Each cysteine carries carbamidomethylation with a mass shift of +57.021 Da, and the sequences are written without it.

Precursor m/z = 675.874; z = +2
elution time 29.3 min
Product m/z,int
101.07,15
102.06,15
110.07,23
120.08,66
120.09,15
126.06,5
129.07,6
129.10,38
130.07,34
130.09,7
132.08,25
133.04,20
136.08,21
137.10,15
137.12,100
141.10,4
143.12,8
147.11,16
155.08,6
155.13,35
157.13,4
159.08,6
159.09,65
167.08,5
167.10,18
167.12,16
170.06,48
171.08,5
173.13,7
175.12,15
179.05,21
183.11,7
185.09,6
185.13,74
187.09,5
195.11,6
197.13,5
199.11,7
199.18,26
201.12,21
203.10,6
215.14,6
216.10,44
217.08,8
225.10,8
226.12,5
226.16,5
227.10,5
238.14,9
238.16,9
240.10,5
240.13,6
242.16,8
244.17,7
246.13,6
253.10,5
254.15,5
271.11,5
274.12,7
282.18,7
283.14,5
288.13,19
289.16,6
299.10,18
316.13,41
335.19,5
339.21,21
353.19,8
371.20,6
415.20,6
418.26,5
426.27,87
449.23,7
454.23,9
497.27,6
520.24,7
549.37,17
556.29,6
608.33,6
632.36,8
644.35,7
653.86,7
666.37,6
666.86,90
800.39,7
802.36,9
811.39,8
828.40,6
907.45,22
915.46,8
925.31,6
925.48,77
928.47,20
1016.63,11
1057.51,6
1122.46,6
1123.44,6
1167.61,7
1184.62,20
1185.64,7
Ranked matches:
  R[Label:13C(6)15N(4)]GVLLCTDVAAR[Label:13C(6)15N(4)], 0.60
Marked peaks:
133.04  imm. C(cam)
167.12  y_1-18
185.13  y_1
426.27  y_4
449.23  y_8-18^2
454.23  b_8-18^2
549.37  b_5
915.46  y_8
925.48  b_8
1167.61  y_11-17

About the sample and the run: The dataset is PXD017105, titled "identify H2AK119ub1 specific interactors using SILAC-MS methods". Origin (species): Homo sapiens. The digest was prepared with trypsin. Fragmentation by HCD; spectra measured on Q Exactive.